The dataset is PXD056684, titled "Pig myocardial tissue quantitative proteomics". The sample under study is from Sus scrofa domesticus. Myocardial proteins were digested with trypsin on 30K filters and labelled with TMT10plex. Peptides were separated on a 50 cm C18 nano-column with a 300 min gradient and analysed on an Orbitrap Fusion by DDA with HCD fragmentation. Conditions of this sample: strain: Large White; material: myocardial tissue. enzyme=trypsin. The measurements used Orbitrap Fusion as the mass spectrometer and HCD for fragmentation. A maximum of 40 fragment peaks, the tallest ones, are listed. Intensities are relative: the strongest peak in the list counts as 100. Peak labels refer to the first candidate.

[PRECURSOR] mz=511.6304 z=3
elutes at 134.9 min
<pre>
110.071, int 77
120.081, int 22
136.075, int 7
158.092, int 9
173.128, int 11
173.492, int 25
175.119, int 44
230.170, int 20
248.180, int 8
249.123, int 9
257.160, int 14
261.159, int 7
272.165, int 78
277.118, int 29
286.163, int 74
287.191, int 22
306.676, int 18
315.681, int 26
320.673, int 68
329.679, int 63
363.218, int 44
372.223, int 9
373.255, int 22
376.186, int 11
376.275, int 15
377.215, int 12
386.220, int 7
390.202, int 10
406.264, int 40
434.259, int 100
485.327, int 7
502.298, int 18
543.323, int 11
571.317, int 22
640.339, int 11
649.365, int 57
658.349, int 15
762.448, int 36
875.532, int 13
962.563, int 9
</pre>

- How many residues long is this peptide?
  11 residues.

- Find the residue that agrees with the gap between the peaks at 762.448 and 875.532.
  The match is leucine or isoleucine (L/I): gap 113.084, residue mass 113.084.

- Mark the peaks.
  175.119 is y1, 373.255 is y3, 502.298 is y4, 649.365 is y5, 762.448 is y6, 875.532 is y7, 962.563 is y8, 287.191 is b1, 434.259 is b2, 571.317 is b3, 286.163 is b3^2+, 658.349 is b4, 329.679 is b4^2+, 386.220 is b5^2+, 158.092 is y1-17, 257.160 is y2-17, 640.339 is b4-18, 320.673 is b4-18^2+, 377.215 is b5-18^2+, 406.264 is a2, 543.323 is a3, 249.123 is internal-FE-28, 261.159 is internal-IF, 277.118 is internal-FE, 376.186 is internal-FEV, 390.202 is internal-IFE, 110.071 is H immonium, 120.081 is F immonium, 230.170 is whole tag

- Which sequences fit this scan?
  1. [TMT6plex]-GFHSLIFEVVR (almost certain)